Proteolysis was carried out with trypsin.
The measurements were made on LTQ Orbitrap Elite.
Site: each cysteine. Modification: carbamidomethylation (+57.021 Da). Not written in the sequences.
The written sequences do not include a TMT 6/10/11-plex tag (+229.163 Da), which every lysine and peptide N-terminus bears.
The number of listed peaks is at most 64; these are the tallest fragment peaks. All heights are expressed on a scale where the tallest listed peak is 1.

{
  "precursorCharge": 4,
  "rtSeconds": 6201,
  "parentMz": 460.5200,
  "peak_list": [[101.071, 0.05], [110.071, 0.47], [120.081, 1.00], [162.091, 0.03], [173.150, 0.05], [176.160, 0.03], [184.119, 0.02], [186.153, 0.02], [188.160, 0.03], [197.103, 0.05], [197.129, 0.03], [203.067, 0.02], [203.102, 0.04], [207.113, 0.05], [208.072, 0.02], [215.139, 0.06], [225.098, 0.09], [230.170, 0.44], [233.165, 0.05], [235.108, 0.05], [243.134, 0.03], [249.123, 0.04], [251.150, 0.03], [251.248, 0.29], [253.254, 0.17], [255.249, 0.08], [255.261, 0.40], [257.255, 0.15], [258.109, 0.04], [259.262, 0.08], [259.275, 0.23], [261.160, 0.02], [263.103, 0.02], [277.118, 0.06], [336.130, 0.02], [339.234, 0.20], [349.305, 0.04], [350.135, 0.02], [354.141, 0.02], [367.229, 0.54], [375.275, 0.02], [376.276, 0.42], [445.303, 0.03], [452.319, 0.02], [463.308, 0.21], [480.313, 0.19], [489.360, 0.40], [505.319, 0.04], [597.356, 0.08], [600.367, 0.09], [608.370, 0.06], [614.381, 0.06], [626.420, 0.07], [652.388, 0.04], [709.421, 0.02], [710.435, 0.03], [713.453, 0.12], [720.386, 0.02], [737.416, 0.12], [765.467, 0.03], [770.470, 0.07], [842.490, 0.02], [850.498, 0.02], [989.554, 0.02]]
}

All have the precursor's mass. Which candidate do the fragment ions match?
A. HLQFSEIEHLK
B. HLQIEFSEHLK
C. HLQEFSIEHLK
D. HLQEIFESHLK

D, namely HLQEIFESHLK.

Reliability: secure
Peak identities: {"Q immonium": 101.071, "H immonium": 110.071, "F immonium": 120.081, "b1++": 184.119, "internal SH-CO": 197.103, "internal EI-CO": 215.139, "internal SH": 225.098, "tag ion": 230.170, "internal IF-CO": 233.165, "internal EI": 243.134, "internal FE-CO": 249.123, "internal HL": 251.150, "internal QE": 258.109, "internal IF": 261.160, "internal FE": 277.118, "internal ESH-H2O": 336.130, "a1+": 339.234, "internal ESH": 354.141, "b1+": 367.229, "y1+": 376.276, "a2+": 452.319, "b2+": 480.313, "y2+": 489.360, "b3+": 608.370, "y3+": 626.420, "a4+": 709.421, "y4+": 713.453, "b4-NH3+": 720.386, "b4+": 737.416, "y5+": 842.490, "b5+": 850.498, "y6+": 989.554}